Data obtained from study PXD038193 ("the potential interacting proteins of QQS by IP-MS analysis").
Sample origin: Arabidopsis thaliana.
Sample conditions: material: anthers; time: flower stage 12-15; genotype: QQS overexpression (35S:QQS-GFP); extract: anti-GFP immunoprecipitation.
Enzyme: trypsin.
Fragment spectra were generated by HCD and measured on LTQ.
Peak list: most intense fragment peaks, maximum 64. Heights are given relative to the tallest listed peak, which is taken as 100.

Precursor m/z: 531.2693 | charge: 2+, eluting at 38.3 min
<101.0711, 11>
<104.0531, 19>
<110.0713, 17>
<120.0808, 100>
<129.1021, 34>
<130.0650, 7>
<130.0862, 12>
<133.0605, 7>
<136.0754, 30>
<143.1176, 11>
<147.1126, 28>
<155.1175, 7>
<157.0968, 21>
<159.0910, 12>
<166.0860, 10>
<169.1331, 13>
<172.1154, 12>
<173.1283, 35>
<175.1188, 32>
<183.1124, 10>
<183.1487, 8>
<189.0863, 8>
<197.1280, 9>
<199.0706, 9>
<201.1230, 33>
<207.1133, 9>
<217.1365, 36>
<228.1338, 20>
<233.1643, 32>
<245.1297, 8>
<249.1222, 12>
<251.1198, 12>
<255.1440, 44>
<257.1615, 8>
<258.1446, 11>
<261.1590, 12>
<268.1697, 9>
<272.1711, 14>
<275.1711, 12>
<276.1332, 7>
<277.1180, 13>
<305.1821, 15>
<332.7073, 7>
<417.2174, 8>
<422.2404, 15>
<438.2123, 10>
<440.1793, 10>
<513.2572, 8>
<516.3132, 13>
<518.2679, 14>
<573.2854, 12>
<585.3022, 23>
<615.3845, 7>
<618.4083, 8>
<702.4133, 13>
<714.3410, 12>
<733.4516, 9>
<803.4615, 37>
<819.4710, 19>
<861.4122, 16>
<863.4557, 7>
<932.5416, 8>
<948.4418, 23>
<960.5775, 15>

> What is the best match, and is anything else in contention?
#1 LSFEYFQK (99%)

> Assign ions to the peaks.
101.0711 Imm-Q, 120.0808 Imm-F, 129.1021 y1-H2O, 130.0862 y1-NH3, 136.0754 Imm-Y, 147.1126 y1, 173.1283 a2, 183.1124 b2-H2O, 201.1230 b2, 257.1615 y2-H2O, 258.1446 y2-NH3, 275.1711 y2, 422.2404 y3, 440.1793 internal-FEY, 585.3022 y4, 714.3410 y5, 861.4122 y6, 948.4418 y7

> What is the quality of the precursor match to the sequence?
m/z calculated: 531.2687. Resulting error: +1.0 ppm.

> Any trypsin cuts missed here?
Zero.

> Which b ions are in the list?
b2.